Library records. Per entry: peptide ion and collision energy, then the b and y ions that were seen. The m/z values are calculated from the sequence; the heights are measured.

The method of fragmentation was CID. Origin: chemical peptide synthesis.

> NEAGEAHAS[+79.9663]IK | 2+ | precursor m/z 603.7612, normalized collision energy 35
244.0928 37 b2
260.1969 3 y2
315.1299 26 b3
355.1486 3 b7^2
372.1514 5 b4
418.1891 1 y7^2
427.1952 10 y3
446.6999 3 y8^2
474.1664 3 b9^2
482.2184 43 y9^2
498.2323 20 y4
501.1940 16 b5
530.7084 4 b10^2
546.7397 37 y10^2
572.2311 100 b6
635.2913 14 y5
706.3284 27 y6
709.2900 17 b7
780.3271 15 b8
835.3710 5 y7
892.3924 46 y8
947.3254 4 b9
963.4296 60 y9
1060.4095 9 b10

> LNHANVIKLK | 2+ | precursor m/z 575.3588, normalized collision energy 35
228.1343 3 b2
260.1969 10 y2
365.1932 13 b3
388.2918 11 y3
436.2303 7 b4
445.7640 2 b8^2
461.7953 100 y8^2
501.3759 14 y4
502.3060 23 b9^2
518.8167 17 y9^2
550.2732 5 b5
600.4443 4 y5
649.3416 11 b6
714.4872 22 y6
762.4257 20 b7
785.5244 34 y7
890.5207 12 b8
922.5833 16 y8
1003.6047 11 b9

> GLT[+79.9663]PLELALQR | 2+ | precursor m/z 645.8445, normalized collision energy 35
303.1775 12 y2
352.1268 41 b3
416.2616 23 y3
470.2847 10 y8^2
487.2987 36 y4
560.7917 21 y9^2
562.2637 5 b5
600.3828 41 y5
617.3338 8 y10^2
691.3062 5 b6
729.4254 24 y6
804.3903 3 b7
842.5094 4 y7
875.4274 4 b8
939.5622 100 y8
988.5115 5 b9
1116.5701 4 b10
1120.5762 3 y9

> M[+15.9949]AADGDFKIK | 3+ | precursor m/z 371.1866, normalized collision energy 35
130.6021 3 y2^2
147.1128 6 y1
194.6496 2 y3^2
219.0798 6 b2
260.1969 7 y2
268.1837 100 y4^2
290.1169 2 b3
325.6972 3 y5^2
354.2080 23 y6^2
388.2918 3 y3
405.1439 6 b4
411.7214 9 y7^2
426.6815 1 b8^2
447.2400 45 y8^2
462.1653 2 b5
482.7585 17 y9^2
483.2235 9 b9^2
535.3602 3 y4
577.1923 16 b6